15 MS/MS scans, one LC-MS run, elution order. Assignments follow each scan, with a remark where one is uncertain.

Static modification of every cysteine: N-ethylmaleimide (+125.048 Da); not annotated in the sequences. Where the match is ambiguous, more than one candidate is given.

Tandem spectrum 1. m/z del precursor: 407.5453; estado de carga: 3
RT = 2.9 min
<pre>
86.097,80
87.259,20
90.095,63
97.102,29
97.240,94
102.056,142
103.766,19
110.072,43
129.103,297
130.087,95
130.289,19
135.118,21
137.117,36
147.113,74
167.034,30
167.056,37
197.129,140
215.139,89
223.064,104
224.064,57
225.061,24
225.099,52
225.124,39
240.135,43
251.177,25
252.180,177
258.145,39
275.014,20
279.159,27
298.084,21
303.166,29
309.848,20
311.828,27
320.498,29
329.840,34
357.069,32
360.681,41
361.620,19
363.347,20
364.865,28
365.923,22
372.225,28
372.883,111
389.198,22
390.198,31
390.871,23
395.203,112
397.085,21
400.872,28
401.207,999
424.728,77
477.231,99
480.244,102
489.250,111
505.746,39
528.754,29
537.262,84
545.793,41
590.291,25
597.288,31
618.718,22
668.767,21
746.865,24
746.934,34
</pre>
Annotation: 86.097 is immonium L/I | 102.056 is a1 | 129.103 is y1-H2O | 130.087 is y1-NH3 | 147.113 is y1 | 215.139 is a2 | 225.124 is b2-H2O | 258.145 is y2-H2O | 303.166 is y5++ | 360.681 is y6++ | 372.225 is KDK internal | 390.198 is y3 | 401.207 is precursor-H2O+++ | 424.728 is y7++ | 477.231 is y4 | 480.244 is y8-H2O++ | 489.250 is y8++ | 537.262 is b9++ | 545.793 is y9++ | 597.288 is b5-H2O
Rank 1: ELEKDKSNEK as its M+1 isotope
Est. probability: 99%
Modified residues: none; Calculated mass: 1218.6092 Da; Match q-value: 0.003

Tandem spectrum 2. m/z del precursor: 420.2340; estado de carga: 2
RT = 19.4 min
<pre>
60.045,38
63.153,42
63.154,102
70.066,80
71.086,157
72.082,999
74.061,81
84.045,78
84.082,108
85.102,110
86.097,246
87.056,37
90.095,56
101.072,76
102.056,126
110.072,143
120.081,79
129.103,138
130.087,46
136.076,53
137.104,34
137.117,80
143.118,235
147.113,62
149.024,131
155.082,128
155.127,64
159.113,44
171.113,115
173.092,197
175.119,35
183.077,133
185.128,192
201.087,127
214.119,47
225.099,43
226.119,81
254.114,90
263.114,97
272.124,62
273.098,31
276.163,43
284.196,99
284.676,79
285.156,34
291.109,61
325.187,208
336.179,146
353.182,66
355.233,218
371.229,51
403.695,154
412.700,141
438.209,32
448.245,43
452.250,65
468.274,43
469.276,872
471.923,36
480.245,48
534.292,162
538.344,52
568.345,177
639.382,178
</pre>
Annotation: 72.082 is immonium V | 84.045 is immonium E-H2O | 87.056 is immonium N | 102.056 is a1 | 143.118 is AV-CO internal | 171.113 is AV internal | 173.092 is a2 | 183.077 is b2-H2O | 185.128 is y1 | 201.087 is b2 | 214.119 is VN internal | 254.114 is b3-H2O | 272.124 is b3 | 276.163 is y5-NH3++ | 284.196 is y2 | 284.676 is y5++ | 285.156 is AVN internal | 353.182 is b4-H2O | 355.233 is y3 | 452.250 is y4-NH3 | 469.276 is y4 | 568.345 is y5 | 639.382 is y6
Rank 1: EAAVNAVR(+10.01)
Est. probability: 99%
Modified residues: a heavy SILAC label on R8; Calculated mass: 838.4536 Da; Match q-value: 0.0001

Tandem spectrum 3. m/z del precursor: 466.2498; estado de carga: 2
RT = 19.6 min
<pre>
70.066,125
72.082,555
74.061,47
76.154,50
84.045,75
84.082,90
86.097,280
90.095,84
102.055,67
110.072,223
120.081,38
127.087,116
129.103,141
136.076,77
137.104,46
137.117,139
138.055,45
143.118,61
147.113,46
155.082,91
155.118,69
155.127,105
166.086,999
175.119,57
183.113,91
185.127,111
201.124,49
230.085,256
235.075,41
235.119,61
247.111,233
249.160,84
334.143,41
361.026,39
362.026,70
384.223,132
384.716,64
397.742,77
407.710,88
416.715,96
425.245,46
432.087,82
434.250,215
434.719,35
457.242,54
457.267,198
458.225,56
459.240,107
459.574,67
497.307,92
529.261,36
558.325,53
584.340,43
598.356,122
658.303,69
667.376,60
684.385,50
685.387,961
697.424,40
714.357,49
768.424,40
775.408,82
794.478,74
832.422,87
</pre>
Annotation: 72.082 is immonium V | 74.061 is immonium T | 84.045 is immonium Q-NH3 | 86.097 is immonium L/I | 183.113 is b2-CH4SO | 185.127 is y1 | 247.111 is b2 | 249.160 is y4++ | 334.143 is b3 | 384.223 is y3 | 384.716 is y7-CH4SO++ | 407.710 is y7-H2O++ | 416.715 is y7++ | 434.250 is precursor-CH4SO++ | 457.242 is precursor-H2O++ | 497.307 is y4 | 598.356 is y5 | 667.376 is y6-H2O | 685.387 is y6 | 768.424 is y7-CH4SO | 832.422 is y7
Rank 1: VM(+15.99)STLAQR(+10.01)
Est. probability: 99%
Modified residues: oxidation on M2 and a heavy SILAC label on R8; Calculated mass: 930.4832 Da; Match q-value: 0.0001

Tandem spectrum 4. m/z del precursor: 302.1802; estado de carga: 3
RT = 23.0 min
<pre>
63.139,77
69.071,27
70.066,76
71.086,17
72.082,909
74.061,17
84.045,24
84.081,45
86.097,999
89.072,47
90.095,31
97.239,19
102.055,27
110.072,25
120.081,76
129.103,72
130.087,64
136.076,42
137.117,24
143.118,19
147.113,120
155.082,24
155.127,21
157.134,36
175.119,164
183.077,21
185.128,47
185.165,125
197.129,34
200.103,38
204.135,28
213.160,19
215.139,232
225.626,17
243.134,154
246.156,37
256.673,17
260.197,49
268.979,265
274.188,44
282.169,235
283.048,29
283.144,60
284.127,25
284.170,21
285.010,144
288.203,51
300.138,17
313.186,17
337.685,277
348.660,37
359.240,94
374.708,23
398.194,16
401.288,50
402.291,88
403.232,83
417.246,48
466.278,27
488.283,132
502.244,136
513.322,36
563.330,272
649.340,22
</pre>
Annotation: none made
Rank 1: unknown

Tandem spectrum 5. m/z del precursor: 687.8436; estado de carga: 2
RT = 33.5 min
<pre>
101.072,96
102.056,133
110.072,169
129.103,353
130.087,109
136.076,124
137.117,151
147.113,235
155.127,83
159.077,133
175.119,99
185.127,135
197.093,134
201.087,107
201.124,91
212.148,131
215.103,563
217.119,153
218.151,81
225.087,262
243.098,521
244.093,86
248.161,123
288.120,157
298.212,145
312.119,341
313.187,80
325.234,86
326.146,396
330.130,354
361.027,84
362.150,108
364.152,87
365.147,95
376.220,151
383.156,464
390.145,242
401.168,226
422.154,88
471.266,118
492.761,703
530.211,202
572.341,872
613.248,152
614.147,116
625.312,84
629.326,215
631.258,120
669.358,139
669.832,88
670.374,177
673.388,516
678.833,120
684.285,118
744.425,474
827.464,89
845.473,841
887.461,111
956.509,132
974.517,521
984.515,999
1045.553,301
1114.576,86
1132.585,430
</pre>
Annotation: 101.072 is immonium Q | 102.056 is immonium E | 129.103 is y1-H2O | 130.087 is y1-NH3 | 147.113 is y1 | 159.077 is SA internal | 201.087 is AE internal | 215.103 is a2 | 225.087 is b2-H2O | 243.098 is b2 | 248.161 is y2 | 288.120 is ESA internal | 312.119 is b3-H2O | 330.130 is b3 | 376.220 is y3 | 383.156 is b4-H2O | 401.168 is b4 | 530.211 is b5 | 572.341 is y5 | 613.248 is b6-H2O | 631.258 is b6 | 673.388 is y6 | 678.833 is precursor-H2O++ | 684.285 is b7-H2O | 744.425 is y7 | 827.464 is y8-H2O | 845.473 is y8 | 956.509 is y9-H2O | 974.517 is y9 | 1045.553 is y10 | 1114.576 is y11-H2O | 1132.585 is y11
Rank 1: (+42.01)-AESAETATPVQTK
Est. probability: 85%
Modified residues: acetylation on the N-terminus; Calculated mass: 1373.6674 Da; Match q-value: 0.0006

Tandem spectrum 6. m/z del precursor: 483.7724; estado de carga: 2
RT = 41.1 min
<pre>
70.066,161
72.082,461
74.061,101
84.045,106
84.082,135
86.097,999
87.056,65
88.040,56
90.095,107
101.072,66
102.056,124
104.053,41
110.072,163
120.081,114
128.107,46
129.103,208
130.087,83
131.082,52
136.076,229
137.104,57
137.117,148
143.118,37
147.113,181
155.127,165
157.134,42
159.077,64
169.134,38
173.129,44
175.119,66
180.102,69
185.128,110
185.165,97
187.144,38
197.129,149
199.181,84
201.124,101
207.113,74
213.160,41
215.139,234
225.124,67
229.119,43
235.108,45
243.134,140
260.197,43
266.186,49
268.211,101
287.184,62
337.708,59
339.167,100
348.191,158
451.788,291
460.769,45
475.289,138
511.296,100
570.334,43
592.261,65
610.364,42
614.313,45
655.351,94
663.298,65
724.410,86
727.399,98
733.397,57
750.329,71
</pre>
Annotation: 72.082 is immonium V | 84.045 is immonium E-H2O | 86.097 is immonium L/I | 87.056 is immonium N | 101.072 is immonium Q | 102.056 is a1 | 137.117 is y1-H2O | 155.127 is y1 | 215.139 is a2 | 225.124 is b2-H2O | 243.134 is b2 | 339.167 is b3-H2O | 511.296 is y4 | 610.364 is y5 | 724.410 is y6
Rank 1: ELNVEQVK(+8.01)
Est. probability: 70%

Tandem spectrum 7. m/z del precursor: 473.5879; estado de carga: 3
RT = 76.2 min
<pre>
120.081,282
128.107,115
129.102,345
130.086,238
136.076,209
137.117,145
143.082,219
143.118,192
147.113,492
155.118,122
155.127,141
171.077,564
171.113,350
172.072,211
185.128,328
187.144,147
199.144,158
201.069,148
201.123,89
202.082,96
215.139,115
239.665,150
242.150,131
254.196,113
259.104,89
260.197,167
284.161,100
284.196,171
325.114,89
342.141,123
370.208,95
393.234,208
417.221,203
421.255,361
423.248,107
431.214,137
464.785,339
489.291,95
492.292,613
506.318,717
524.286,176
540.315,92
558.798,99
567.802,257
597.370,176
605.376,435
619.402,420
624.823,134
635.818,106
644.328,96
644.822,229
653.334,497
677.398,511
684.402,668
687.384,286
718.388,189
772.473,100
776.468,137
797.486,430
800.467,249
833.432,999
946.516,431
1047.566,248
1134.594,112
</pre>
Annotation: 143.118 is a2 | 171.113 is b2 | 185.128 is y1 | 259.104 is GNS internal | 284.196 is y2 | 417.221 is y6++ | 421.255 is y3 | 492.292 is y4 | 524.286 is y8++ | 558.798 is y9-H2O++ | 567.802 is y9++ | 605.376 is y5 | 624.823 is y10++ | 644.328 is y11-H2O++ | 644.822 is y11-NH3++ | 653.334 is y11++ | 833.432 is y6 | 946.516 is y7 | 1047.566 is y8 | 1134.594 is y9
Rank 1: IGNSTLCIAHVR(+10.01)
Est. probability: 99%
Modified residues: a heavy SILAC label on R12; Calculated mass: 1417.7375 Da; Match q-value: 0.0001

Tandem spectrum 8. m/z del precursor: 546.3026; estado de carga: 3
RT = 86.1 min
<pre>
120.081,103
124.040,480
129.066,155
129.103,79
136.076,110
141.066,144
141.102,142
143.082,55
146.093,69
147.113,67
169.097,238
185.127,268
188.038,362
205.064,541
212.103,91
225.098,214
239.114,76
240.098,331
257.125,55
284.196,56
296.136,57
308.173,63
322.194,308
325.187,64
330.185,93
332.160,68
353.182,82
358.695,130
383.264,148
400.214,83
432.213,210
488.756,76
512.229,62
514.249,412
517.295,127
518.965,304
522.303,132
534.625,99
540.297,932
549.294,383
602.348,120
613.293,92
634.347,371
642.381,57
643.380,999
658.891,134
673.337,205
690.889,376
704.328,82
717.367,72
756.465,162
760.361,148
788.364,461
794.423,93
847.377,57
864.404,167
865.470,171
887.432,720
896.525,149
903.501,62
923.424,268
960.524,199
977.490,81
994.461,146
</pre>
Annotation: 136.076 is immonium Y | 185.127 is y1 | 205.064 is GM(+15.99) internal | 239.114 is b2-H2O | 240.098 is b2-NH3 | 257.125 is b2 | 284.196 is y2 | 308.173 is GIH internal | 322.194 is y5++ | 330.185 is b6-H2O++ | 353.182 is b3-NH3 | 358.695 is b7-H2O++ | 383.264 is y3 | 432.213 is b8-H2O++ | 488.756 is b9-H2O++ | 517.295 is y9-CH4SO++ | 522.303 is b5-H2O | 540.297 is precursor-H2O+++ | 549.294 is y9++ | 602.348 is y11-CH4SO++ | 634.347 is y11++ | 643.380 is y5 | 658.891 is y12-CH4SO++ | 690.889 is y12++ | 717.367 is b7-NH3 | 756.465 is y6 | 864.404 is b8-NH3 | 896.525 is y8-CH4SO | 903.501 is y7 | 960.524 is y8 | 977.490 is b9-NH3
Rank 1: QQLGIHGM(+15.99)LPYVVR(+10.01)
Est. probability: 99%
Modified residues: oxidation on M8 and a heavy SILAC label on R14; Calculated mass: 1635.8795 Da; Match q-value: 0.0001

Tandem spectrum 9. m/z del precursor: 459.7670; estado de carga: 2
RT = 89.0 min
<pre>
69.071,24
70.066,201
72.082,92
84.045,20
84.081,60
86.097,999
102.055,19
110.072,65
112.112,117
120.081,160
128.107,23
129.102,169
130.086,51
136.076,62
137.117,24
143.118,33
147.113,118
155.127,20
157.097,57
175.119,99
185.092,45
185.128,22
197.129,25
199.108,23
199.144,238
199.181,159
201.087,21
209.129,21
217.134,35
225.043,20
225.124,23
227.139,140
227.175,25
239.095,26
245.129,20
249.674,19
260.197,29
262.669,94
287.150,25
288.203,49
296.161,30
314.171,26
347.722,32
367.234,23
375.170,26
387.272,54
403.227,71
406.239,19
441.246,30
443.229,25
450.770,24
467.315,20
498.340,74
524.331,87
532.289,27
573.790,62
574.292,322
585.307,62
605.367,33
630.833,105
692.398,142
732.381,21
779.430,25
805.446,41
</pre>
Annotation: 70.066 is immonium P | 84.081 is immonium K-NH3 | 86.097 is immonium L/I | 112.112 is a1 | 120.081 is immonium F | 129.102 is y1-H2O | 130.086 is y1-NH3 | 147.113 is y1 | 199.108 is PT internal | 199.144 is a2 | 209.129 is b2-H2O | 217.134 is FP-CO internal | 227.139 is b2 | 245.129 is FP internal | 260.197 is y2 | 296.161 is b3-H2O | 314.171 is b3 | 443.229 is b4-H2O | 605.367 is y5 | 692.398 is y6 | 779.430 is y7
Rank 1: (+26.02)-ISSFPTIK
Est. probability: 60%

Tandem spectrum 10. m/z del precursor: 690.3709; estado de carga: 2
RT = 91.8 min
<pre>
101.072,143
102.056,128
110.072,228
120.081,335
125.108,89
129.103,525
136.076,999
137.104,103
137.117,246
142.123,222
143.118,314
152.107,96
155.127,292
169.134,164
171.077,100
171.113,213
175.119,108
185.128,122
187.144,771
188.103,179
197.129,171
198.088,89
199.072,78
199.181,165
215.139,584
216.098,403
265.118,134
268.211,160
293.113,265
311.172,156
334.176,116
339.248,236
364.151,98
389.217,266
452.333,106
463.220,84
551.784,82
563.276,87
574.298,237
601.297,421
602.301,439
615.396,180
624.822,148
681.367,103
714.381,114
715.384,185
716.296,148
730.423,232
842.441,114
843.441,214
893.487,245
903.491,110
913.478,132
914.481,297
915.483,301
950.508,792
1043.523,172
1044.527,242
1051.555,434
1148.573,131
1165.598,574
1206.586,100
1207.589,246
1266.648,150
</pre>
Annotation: 136.076 is immonium Y | 137.117 is y1-H2O | 155.127 is y1 | 185.128 is LA internal | 187.144 is a2 | 188.103 is TN-CO internal | 197.129 is b2-H2O | 198.088 is TN-H2O internal | 215.139 is b2 | 216.098 is TN internal | 268.211 is y2 | 311.172 is b3-H2O | 339.248 is y3 | 452.333 is y4 | 463.220 is DYLA internal | 574.298 is y10-H2O++ | 615.396 is y5 | 624.822 is y11-H2O++ | 681.367 is precursor-H2O++ | 730.423 is y6 | 893.487 is y7 | 950.508 is y8 | 1051.555 is y9 | 1148.573 is y10-NH3 | 1165.598 is y10 | 1266.648 is y11
Rank 1: LTNTGYDYLALK(+8.01)
Est. probability: 99%
Modified residues: a heavy SILAC label on K12; Calculated mass: 1378.7224 Da; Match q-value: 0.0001

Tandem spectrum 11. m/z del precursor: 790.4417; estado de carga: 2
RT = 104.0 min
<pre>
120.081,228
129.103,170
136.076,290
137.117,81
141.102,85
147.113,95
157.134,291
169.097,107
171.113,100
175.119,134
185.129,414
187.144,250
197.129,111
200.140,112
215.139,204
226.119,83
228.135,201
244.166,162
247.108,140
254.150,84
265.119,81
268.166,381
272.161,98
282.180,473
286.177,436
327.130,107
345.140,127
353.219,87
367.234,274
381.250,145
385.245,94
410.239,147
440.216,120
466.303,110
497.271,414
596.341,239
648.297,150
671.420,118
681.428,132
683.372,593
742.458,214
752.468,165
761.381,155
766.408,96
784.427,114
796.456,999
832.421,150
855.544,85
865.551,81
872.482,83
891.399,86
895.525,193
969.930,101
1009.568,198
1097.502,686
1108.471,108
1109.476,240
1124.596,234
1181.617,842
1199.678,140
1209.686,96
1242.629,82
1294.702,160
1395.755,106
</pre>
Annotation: 157.134 is a2 | 171.113 is LG internal | 185.129 is b2 | 187.144 is LT-CO internal | 197.129 is LT-H2O internal | 215.139 is LT internal | 226.119 is QP internal | 254.150 is TLG-H2O internal | 268.166 is b3-H2O | 272.161 is TLG internal | 282.180 is y2 | 286.177 is b3 | 381.250 is b4-H2O | 385.245 is LTLG internal | 410.239 is y3 | 497.271 is y4 | 596.341 is y5 | 683.372 is y6 | 766.408 is b8-H2O | 784.427 is b8 | 796.456 is y7 | 895.525 is y8 | 1009.568 is y9 | 1124.596 is y10 | 1181.617 is y11 | 1294.702 is y12 | 1395.755 is b14
Rank 1: ALTLGDNVLSVSQPR(+10.01)
Est. probability: 99%
Modified residues: a heavy SILAC label on R15; Calculated mass: 1578.8605 Da; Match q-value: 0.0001

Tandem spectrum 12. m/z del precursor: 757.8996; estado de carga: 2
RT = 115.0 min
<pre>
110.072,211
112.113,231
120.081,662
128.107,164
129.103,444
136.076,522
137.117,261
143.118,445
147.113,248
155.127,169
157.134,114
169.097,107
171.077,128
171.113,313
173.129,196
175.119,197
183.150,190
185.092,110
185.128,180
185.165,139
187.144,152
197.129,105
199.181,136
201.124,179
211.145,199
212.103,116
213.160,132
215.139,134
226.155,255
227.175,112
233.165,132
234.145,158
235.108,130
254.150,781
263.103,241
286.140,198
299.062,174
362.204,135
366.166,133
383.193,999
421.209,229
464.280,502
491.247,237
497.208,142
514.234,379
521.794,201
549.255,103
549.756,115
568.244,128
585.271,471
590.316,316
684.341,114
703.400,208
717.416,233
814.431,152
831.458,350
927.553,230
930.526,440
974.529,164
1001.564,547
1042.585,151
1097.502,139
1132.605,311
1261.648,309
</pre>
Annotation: 112.113 is a1 | 129.103 is y1-H2O | 143.118 is AV-CO internal | 147.113 is y1 | 171.113 is AV internal | 185.165 is IV-CO internal | 213.160 is IV internal | 226.155 is a2 | 234.145 is y2 | 254.150 is b2 | 362.204 is y3 | 366.166 is b3-NH3 | 383.193 is b3 | 491.247 is y4 | 497.208 is b4-NH3 | 514.234 is b4 | 568.244 is b5-NH3 | 585.271 is b5 | 590.316 is y5 | 684.341 is b6 | 703.400 is y6 | 814.431 is y7-NH3 | 831.458 is y7 | 930.526 is y8 | 1001.564 is y9 | 1132.605 is y10 | 1261.648 is y11
Rank 1: (+26.02)-INEMAVQIVEQSK
Est. probability: 90%
Modified residues: an acetaldehyde adduct on the N-terminus; Calculated mass: 1513.7810 Da; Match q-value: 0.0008

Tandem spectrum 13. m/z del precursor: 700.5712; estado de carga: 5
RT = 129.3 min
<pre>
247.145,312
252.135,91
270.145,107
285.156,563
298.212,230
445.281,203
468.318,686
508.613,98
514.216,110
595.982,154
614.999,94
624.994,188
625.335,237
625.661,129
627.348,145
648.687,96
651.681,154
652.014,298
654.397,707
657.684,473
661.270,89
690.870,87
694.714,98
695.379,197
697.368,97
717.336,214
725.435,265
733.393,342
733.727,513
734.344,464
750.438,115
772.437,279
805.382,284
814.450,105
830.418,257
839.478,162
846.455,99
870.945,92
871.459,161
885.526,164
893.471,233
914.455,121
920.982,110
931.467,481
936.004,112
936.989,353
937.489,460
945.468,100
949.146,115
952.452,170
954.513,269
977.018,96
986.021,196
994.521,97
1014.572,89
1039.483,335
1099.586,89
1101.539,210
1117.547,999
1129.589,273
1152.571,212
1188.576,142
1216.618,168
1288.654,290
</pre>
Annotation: 298.212 is y2 | 468.318 is y4 | 508.613 is b13+++ | 614.999 is b16+++ | 654.397 is y5 | 657.684 is b17+++ | 695.379 is b18+++ | 725.435 is y6 | 733.393 is b19+++ | 733.727 is b19+++ iso1 | 839.478 is y7 | 949.146 is b25+++ | 954.513 is y8 | 977.018 is b17-H2O++ | 986.021 is b17++ | 1099.586 is b19++ | 1101.539 is y9 | 1188.576 is y10
Rank 1: HVILGTQQFK(+8.01)PHEFATQINLSM(+15.99)DNAWGILR(+10.01)
Est. probability: 90%
Modified residues: a heavy SILAC label on K10, oxidation on M22 and a heavy SILAC label on R30; Calculated mass: 3497.7997 Da; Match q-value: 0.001

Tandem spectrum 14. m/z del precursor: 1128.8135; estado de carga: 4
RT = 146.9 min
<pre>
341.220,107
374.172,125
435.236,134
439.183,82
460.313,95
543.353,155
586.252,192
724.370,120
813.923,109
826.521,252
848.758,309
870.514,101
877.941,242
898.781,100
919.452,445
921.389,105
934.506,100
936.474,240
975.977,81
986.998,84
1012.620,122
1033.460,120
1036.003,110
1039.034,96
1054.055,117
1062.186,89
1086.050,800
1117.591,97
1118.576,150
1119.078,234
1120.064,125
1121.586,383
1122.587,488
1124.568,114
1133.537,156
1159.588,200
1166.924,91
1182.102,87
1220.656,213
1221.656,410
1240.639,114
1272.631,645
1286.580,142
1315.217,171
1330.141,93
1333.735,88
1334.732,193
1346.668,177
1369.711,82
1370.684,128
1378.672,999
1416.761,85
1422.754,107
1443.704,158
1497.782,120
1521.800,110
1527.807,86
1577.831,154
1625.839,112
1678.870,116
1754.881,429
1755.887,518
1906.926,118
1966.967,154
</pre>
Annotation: 341.220 is b3 | 374.172 is PEF internal | 439.183 is EPDP internal | 460.313 is y4 | 586.252 is PDPEF internal | 724.370 is y20+++ | 826.521 is b7 | 848.758 is y23+++ | 877.941 is b14++ | 919.452 is y25+++ | 936.474 is y17++ | 986.998 is y18++ | 1012.620 is b9 | 1054.055 is y20-CH4SO++ | 1086.050 is y20++ | 1159.588 is y21++ | 1240.639 is y23-CH4SO++ | 1272.631 is y23++ | 1330.141 is y24++ | 1346.668 is y25-CH4SO++ | 1369.711 is b11 | 1378.672 is y25++ | 1416.761 is y13 | 1497.782 is b12 | 1625.839 is b13 | 1754.881 is b14 | 1755.887 is b14 iso1 | 1966.967 is b16
Rank 1: INLKPFISVCEQQEPDPEFPTTPM(+15.99)PNPEEGKTSLDLSIK as its M+2 isotope
Est. probability: 90%
Modified residues: oxidation on M24; Calculated mass: 4509.1971 Da; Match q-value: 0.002

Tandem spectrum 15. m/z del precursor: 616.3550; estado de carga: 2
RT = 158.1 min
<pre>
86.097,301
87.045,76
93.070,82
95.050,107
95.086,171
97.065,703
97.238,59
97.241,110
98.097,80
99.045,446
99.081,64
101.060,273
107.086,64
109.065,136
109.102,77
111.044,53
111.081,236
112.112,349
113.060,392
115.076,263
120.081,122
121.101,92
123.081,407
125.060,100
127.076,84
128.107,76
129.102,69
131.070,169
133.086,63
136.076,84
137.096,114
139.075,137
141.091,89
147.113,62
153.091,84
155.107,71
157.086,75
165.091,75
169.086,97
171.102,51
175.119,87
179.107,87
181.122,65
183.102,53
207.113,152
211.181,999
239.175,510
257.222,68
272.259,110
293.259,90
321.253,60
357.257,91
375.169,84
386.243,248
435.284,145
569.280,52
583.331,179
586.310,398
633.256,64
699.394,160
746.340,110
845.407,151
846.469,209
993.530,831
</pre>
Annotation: 86.097 is immonium L/I | 98.097 is a1 | 120.081 is immonium F | 175.119 is y1 | 211.181 is a2 | 239.175 is b2 | 386.243 is b3 | 569.280 is y4-NH3 | 586.310 is y4 | 699.394 is y5 | 846.469 is y6 | 993.530 is y7
Rank 1: (+26.02)-VIFFLPWQR
Est. probability: 80%

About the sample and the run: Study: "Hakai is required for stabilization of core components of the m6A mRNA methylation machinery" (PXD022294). The sample was obtained from Drosophila melanogaster. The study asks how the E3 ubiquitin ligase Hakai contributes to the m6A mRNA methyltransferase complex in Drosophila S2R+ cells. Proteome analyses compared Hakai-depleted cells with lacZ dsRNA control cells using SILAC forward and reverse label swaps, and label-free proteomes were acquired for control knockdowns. Sample details: strain: S2R+; material: cells; silac mix: Hakai knockdown (heavy) vs lacZ control knockdown (light), forward. Protease: trypsin. The instrument in this experiment was Q Exactive Plus; ions were fragmented by HCD.